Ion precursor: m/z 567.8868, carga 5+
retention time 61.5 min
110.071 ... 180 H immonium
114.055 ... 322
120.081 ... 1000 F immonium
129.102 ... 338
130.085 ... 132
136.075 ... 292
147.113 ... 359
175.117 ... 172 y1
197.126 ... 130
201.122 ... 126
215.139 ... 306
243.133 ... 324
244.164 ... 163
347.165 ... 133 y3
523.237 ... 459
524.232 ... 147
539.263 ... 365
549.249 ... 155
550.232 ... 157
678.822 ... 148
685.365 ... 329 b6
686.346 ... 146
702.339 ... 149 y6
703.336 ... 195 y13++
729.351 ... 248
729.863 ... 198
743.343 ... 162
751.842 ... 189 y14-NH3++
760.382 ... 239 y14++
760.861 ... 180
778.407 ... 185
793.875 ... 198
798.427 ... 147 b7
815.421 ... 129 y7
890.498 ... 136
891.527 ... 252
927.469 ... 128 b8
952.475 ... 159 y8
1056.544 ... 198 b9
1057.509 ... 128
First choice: TNRLAELEEFINGPNNAHIQQVGDR
Est. probability: 0.90
Modified residues: none; Molecular formula: C120H191N39O41; Share of listed intensity explained: 37%; Cleavages seen: 11 of 24; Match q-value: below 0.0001; Stretches of unproven order: T1-E6, F10-I11, G13-A17, Q20-V22, G23-D24

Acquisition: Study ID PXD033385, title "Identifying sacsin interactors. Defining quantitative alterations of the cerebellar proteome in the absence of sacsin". The study covers Homo sapiens and Mus musculus. Peptides were produced with trypsin as the protease. Peptide fragmentation: HCD.